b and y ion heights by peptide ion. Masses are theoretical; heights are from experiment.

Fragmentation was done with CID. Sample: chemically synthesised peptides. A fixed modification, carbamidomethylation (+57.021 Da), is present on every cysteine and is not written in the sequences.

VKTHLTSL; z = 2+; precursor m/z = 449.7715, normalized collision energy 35
{132.102, 70} y1
{219.134, 570} y2
{228.171, 260} b2
{290.184, 20} b5^2
{320.182, 260} y3
{329.218, 70} b3
{340.708, 150} b6^2
{384.224, 860} b7^2
{400.237, 490} y7^2
{433.266, 190} y4
{466.277, 330} b4
{570.325, 150} y5
{579.361, 610} b5
{671.372, 1000} y6
{680.409, 530} b6
{767.441, 200} b7
{799.467, 160} y7

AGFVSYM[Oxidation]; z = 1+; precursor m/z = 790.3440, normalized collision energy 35
{276.134, 56} b3
{329.117, 578} y2
{375.203, 89} b4
{416.149, 1000} y3
{462.235, 200} b5
{515.217, 400} y4
{625.298, 711} b6
{662.285, 233} y5
{719.307, 44} y6

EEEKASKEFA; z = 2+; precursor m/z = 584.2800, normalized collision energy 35
{237.123, 286} y2
{259.092, 95} b2
{388.135, 48} b3
{390.716, 95} y7^2
{401.701, 48} b7^2
{455.237, 524} y8^2
{494.261, 143} y4
{519.759, 143} y9^2
{539.756, 1000} b9^2
{652.330, 476} y6
{674.299, 95} b6
{780.425, 238} y7
{802.394, 143} b7
{909.468, 143} y8
{931.437, 190} b8

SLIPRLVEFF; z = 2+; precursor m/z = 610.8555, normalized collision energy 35
{201.123, 130} b2
{313.155, 170} y2
{314.207, 210} b3
{442.197, 70} y3
{454.255, 100} y7^2
{510.797, 290} y8^2
{528.316, 280} b9^2
{541.266, 20} y4
{567.361, 20} b5
{680.445, 30} b6
{779.514, 220} b7
{907.504, 1000} y7
{908.556, 590} b8
{1020.588, 100} y8
{1055.625, 140} b9

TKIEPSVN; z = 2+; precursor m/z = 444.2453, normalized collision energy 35
{133.061, 70} y1
{230.150, 100} b2
{232.129, 20} y2
{319.161, 10} y3
{343.234, 40} b3
{378.219, 40} b7^2
{416.214, 1000} y4
{472.277, 820} b4
{545.257, 60} y5
{569.329, 10} b5
{656.361, 30} b6
{658.341, 150} y6
{755.430, 370} b7

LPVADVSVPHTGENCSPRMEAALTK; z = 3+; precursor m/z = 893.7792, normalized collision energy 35
{381.250, 10} b4
{496.277, 50} b5
{503.319, 20} y5
{508.282, 10} b10^2
{595.345, 30} b6
{682.377, 20} b7
{689.334, 40} y12^2
{708.859, 20} b14^2
{753.856, 20} y13^2
{763.402, 80} y7
{781.445, 60} b8
{782.366, 80} y14^2
{788.875, 60} b15^2
{832.391, 40} b16^2
{832.890, 80} y15^2
{878.498, 50} b9
{880.917, 30} b17^2
{901.420, 20} y16^2
{919.503, 20} y8
{949.946, 1000} y17^2
{958.968, 20} b18^2
{999.480, 90} y18^2
{1016.556, 30} y9
{1042.996, 290} y19^2
{1089.009, 30} b20^2
{1092.530, 120} y20^2
{1103.588, 20} y10
{1116.605, 20} b11
{1124.528, 20} b21^2
{1150.044, 110} y21^2
{1160.047, 30} b22^2
{1173.626, 10} b12
{1185.562, 120} y22^2
{1216.589, 60} b23^2
{1235.097, 90} y23^2
{1267.112, 20} b24^2
{1283.623, 10} y24^2
{1302.669, 10} b13

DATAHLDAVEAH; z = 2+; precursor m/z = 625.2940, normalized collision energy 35
{227.114, 263} y2
{356.156, 105} y3
{359.156, 53} b4
{446.220, 605} y8^2
{455.225, 79} y4
{481.738, 316} y9^2
{496.215, 263} b5
{512.241, 184} b10^2
{526.262, 579} y5
{532.262, 1000} y10^2
{547.759, 132} b11^2
{567.781, 816} y11^2
{609.299, 316} b6
{641.289, 368} y6
{724.326, 237} b7
{754.373, 447} y7
{795.363, 158} b8
{891.432, 368} y8
{894.432, 290} b9
{962.469, 79} y9
{1023.474, 553} b10
{1063.517, 53} y10
{1094.511, 579} b11

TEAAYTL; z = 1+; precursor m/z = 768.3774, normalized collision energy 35
{231.098, 20} b2
{233.150, 10} y2
{302.135, 90} b3
{373.172, 140} b4
{396.213, 80} y3
{467.250, 1000} y4
{536.235, 640} b5
{538.287, 260} y5
{637.283, 630} b6

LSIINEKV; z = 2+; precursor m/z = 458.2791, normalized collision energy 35
{201.123, 330} b2
{246.181, 60} y2
{301.679, 410} y5^2
{314.207, 130} b3
{358.221, 220} y6^2
{375.224, 50} y3
{399.740, 420} b7^2
{401.737, 110} y7^2
{427.292, 220} b4
{489.267, 480} y4
{541.334, 30} b5
{602.351, 780} y5
{670.377, 70} b6
{715.435, 1000} y6
{798.472, 510} b7
{802.467, 270} y7